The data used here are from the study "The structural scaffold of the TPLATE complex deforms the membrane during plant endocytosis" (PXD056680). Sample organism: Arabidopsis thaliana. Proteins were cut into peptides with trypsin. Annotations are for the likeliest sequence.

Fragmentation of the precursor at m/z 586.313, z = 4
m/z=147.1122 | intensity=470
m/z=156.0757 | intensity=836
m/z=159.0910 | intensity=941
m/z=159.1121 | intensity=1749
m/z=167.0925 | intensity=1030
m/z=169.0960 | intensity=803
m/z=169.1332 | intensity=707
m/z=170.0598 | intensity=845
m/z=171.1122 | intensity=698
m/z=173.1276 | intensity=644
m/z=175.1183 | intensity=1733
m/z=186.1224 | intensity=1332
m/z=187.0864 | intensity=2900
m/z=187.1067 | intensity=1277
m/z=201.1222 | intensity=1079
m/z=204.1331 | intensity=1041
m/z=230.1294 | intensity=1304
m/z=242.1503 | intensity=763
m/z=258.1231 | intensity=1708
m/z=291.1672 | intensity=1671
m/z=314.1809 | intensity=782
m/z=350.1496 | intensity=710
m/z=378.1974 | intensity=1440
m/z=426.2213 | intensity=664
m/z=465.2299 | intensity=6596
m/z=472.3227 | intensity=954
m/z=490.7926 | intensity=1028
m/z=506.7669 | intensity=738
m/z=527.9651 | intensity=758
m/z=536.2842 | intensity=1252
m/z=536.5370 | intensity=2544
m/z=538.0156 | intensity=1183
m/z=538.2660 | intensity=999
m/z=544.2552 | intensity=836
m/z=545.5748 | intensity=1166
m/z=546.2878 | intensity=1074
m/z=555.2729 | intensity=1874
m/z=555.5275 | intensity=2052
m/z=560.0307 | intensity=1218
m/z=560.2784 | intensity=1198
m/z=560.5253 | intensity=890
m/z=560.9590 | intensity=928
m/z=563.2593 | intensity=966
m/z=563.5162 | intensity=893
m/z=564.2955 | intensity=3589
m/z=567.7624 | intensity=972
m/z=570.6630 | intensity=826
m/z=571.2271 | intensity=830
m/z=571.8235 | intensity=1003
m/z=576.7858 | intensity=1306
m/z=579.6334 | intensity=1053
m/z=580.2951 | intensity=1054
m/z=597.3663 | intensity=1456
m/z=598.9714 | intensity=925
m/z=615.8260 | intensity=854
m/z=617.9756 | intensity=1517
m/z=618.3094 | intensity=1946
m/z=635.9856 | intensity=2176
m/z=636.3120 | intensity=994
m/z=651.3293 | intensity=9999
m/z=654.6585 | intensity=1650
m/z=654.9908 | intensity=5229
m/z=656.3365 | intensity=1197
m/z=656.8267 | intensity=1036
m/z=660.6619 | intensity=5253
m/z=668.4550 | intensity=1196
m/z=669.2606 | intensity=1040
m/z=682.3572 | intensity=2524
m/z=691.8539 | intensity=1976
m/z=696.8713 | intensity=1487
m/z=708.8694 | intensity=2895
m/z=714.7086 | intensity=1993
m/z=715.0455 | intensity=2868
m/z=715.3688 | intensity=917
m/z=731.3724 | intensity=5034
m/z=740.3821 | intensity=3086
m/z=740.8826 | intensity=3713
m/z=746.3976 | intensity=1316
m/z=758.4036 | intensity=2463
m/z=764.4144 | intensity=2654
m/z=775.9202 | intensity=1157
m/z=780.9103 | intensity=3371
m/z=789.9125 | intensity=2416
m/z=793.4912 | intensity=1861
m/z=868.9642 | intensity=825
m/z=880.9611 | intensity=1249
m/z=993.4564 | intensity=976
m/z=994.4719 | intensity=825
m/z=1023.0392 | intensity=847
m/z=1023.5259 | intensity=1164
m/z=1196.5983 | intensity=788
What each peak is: 147.1122 y1 +K; 204.1331 y2 +G; 291.1672 y3 +S; 378.1974 y4 +S; 465.2299 y5 +S; 564.2955 y6 +V; 651.3293 y7 +S; 764.4144 y8 +L; 186.1224 b1 +[Carbamidomethyl]-K; 314.1809 b2 +Q; 597.3663 b5 +IVA; 793.4912 b7 +PV; 571.8235 b10++ +PHD; 696.8713 b12++ +SY; 740.3821 b13++ +S; 789.9125 b14++ +V; 187.1067 y2-NH3; 546.2878 y6-H2O; 746.3976 y8-H2O; 731.3724 b13-H2O++; 780.9103 b14-H2O++; 880.9611 b16-H2O++; 740.8826 b13++ M+1
Best match: [Carbamidomethyl]-KQIVAPVPHDSYSVLSVSSSGK
Reliability: more likely than not, 75%
Other possibilities: K[Carbamidomethyl]QIVAPVPHDSYSVLSVSSSGK (less likely, 10%)